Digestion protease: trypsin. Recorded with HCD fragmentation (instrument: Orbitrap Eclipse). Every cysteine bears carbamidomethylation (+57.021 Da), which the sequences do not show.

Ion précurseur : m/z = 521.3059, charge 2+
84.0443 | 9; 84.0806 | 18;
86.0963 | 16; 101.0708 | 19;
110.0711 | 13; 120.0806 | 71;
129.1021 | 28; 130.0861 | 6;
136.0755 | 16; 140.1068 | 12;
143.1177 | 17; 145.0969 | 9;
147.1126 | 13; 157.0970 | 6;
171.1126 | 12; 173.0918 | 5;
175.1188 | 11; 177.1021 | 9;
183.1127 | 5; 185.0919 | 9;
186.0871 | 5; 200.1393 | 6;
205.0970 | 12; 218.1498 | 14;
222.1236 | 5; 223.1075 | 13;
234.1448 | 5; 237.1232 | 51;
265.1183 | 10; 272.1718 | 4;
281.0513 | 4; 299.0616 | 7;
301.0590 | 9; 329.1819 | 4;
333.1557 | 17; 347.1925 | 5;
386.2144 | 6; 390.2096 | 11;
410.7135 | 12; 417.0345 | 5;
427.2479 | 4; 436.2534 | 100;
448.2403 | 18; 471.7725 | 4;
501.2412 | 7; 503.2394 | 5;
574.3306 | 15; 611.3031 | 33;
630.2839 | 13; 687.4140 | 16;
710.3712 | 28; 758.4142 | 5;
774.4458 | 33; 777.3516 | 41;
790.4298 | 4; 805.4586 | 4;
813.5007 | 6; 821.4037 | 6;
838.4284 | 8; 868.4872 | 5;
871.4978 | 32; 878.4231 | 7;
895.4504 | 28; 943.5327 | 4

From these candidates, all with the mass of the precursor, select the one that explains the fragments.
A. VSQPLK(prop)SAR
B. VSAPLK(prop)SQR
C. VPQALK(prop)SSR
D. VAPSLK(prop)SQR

(D)
b and y ion matches: 2 for A, 5 for B, 2 for C and 9 for D.

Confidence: 0.90
Peak assignments: Imm-Q-NH3 84.04, Imm-L/I 86.10, Imm-Q 101.07, a2+ 143.12, b2+ 171.11, y1+ 175.12, y3+ 390.21, y7-H2O++ 427.25, y7++ 436.25, y8++ 471.77, y4+ 574.33, y5+ 687.41, y6+ 774.45, y7+ 871.50